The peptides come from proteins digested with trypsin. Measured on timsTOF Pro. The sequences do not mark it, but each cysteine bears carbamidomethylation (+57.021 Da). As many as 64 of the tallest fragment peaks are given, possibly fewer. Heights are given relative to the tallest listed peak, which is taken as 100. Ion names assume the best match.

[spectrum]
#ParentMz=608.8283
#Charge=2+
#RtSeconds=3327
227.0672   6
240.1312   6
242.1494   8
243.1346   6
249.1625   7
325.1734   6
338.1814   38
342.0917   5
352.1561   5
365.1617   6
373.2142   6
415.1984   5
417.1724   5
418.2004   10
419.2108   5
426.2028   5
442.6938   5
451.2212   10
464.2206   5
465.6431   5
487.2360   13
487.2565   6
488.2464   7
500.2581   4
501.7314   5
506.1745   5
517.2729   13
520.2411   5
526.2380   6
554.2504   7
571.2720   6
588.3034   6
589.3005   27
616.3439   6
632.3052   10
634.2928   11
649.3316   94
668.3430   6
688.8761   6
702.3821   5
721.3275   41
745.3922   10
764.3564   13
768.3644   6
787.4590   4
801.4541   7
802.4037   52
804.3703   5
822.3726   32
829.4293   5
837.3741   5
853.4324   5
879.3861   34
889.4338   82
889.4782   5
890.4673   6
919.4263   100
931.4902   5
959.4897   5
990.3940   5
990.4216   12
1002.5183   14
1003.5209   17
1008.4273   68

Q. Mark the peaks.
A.
418.2004	y(3)+
517.2729	y(4)+
616.3439	y(5)+
745.3922	y(6)+
802.4037	y(7)+
889.4338	y(8)+
1002.5183	y(9)+

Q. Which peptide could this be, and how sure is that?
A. LTISGEVVNER
Probability correct: 99%

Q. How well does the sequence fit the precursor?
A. m/z calculated: 608.8302. Resulting error: -3.2 ppm.

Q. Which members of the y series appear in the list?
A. y3, y4, y5, y6, y7, y8 and y9.

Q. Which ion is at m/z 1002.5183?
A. The ion y(9)+ gives the peak at m/z 1002.5183; it corresponds to the last 9 residues (ISGEVVNER), charge 1+.

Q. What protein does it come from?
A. Heat shock protein 16 (hsp16, O14368), residues 71 to 81.